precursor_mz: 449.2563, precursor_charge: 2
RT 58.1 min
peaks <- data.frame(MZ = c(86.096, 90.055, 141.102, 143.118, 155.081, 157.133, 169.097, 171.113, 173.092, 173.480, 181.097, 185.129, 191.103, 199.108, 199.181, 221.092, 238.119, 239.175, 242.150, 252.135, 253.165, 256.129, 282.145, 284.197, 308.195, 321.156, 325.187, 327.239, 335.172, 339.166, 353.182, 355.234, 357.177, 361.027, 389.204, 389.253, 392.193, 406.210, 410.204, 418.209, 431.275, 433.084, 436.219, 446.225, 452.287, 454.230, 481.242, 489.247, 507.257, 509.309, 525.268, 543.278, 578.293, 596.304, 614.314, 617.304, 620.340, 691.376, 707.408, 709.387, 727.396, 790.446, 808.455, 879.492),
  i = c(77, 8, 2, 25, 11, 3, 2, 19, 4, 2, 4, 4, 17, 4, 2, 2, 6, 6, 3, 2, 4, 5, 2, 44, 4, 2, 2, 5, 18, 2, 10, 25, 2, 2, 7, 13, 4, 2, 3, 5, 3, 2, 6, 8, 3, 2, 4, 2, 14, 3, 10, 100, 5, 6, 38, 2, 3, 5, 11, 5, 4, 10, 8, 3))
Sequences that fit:
#1 GLIAPGPTTA 0.99
Mass error: +1.5 ppm
Explained intensity: 79%
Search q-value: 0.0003
Measured neutral mass: 896.498 Da
Annotation: 543.28 [y6+], 86.10 [imm L/I], 284.20 [b3+], 614.31 [y7+], 143.12 [a2+], 355.23 [b4+], 171.11 [b2+], 191.10 [y2+], 155.08 [int. PG], 707.41 [b8+], 525.27 [y6-H2O+], 353.18 [int. PGPT], 790.45 [b9-H2O+], 446.23 [y5+], 808.46 [b9+], 90.06 [y1+], 389.20 [y4+], 238.12 [int. GPT-H2O], 596.30 [y7-H2O+], 327.24 [a4+], 256.13 [int. GPT], 709.39 [y8-H2O+], 727.40 [y8+], 173.09 [y2-H2O+], 181.10 [int. PT-H2O], 185.13 [int. IA], 199.11 [int. PT], 509.31 [b6+], 452.29 [b5+], 157.13 [int. IA-CO], 169.10 [int. AP], 252.14 [int. PGP], 454.23 [int. PGPTT], 357.18 [int. GPTT], 141.10 [int. AP-CO]

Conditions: Origin (species): Homo sapiens. The peptides were measured without protease digestion. Tandem mass spectra were obtained on Orbitrap Fusion.